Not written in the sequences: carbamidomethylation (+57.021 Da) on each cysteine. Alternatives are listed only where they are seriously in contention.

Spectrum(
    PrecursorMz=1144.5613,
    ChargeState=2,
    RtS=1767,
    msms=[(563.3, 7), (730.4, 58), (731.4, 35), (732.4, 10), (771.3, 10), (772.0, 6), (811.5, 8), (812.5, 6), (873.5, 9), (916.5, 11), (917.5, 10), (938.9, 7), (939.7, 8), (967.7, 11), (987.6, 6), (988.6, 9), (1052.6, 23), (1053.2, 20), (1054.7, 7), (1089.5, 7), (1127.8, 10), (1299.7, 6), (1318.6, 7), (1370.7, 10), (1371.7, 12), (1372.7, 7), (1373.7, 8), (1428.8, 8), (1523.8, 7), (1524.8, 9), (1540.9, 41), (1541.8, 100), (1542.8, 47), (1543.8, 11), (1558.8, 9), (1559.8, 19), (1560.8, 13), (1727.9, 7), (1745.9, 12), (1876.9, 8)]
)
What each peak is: {"730.4": "y7", "916.5": "y9 +GE", "1370.7": "y14", "1540.9": "y16 +P(ox)G", "1372.7": "b15", "1558.8": "b17 +GE", "1523.8": "y16-NH3", "1727.9": "y18-NH3", "563.3": "b12-H2O^2+", "1541.8": "b17-NH3", "731.4": "y7 M+1", "1542.8": "b17-NH3 M+1"}
Top candidate: GQAGVMGFP(ox)GPKGTAGEP(ox)GKAGER - doubtful, 35%

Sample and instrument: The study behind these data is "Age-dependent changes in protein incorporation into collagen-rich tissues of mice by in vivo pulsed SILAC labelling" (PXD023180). The sample comes from Mus musculus. Sample conditions: treatment: pulsed SILAC heavy lysine diet. Digestion: trypsin. Fragmentation | CID. Fragment tolerance: 0.5 m/z.